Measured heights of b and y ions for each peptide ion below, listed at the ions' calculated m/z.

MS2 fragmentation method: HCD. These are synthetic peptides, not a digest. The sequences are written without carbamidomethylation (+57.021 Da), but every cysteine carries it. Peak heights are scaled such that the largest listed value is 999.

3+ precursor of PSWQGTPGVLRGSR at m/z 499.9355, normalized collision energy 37
175.119 198 y1
185.092 252 b2
262.151 22 y2
294.682 6 y5^2
319.172 114 y3
344.217 9 y6^2
371.171 33 b3
372.727 24 y7^2
421.254 525 y8^2
471.778 81 y9^2
475.274 12 y4
500.288 999 y10^2
564.318 795 y11^2
588.358 34 y5
657.357 511 y12^2
687.426 9 y6
700.873 883 y13^2
744.448 30 y7
841.500 167 y8
942.548 13 y9
999.569 66 y10
1127.628 26 y11

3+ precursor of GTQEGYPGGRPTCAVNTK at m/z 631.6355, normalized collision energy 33
147.113 44 y1
159.076 42 b2
248.160 81 y2
287.135 29 b3
362.203 89 y3
416.178 28 b4
445.724 3 y8^2
461.272 21 y4
473.199 10 b5
532.309 9 y5
552.285 14 y10^2
580.796 56 y11^2
629.322 999 y12^2
636.262 11 b6
692.340 3 y6
710.854 95 y13^2
739.364 370 y14^2
803.886 255 y15^2
867.915 43 y16^2
890.440 35 y8
1160.584 10 y11
1257.637 33 y12

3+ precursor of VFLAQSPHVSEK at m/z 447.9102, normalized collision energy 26
147.113 343 y1
247.144 502 b2
300.161 63 y5^2
348.687 41 y6^2
360.228 67 b3
363.187 207 y3
456.233 305 y8^2
462.256 58 y4
491.751 669 y9^2
548.293 999 y10^2
598.309 57 b11^2
599.315 125 y5
621.828 334 y11^2
696.367 316 y6
783.400 328 y7
911.458 169 y8
982.495 129 y9

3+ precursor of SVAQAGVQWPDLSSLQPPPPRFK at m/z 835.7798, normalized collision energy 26
147.113 106 y1
187.108 451 b2
258.145 133 b3
294.181 45 y2
386.203 124 b4
419.750 521 y7^2
450.282 75 y3
457.241 141 b5
514.262 74 b6
547.335 92 y4
613.330 105 b7
644.388 91 y5
741.389 210 b8
789.936 360 y14^2
838.493 999 y7
882.975 384 y15^2
927.468 150 b9
947.005 273 y16^2
966.552 131 y8
996.539 143 y17^2
1024.521 73 b10
1025.049 591 y18^2
1060.568 440 y19^2
1124.597 124 y20^2
1160.116 194 y21^2
1578.864 131 y14

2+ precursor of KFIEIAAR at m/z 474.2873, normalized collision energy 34
175.119 163 y1
246.156 36 y2
276.171 121 b2
317.193 114 y3
336.706 6 y6^2
389.255 62 b3
410.240 2 y7^2
430.277 309 y4
518.297 17 b4
559.320 533 y5
631.381 11 b5
672.404 999 y6
702.419 7 b6
773.456 5 b7
819.472 828 y7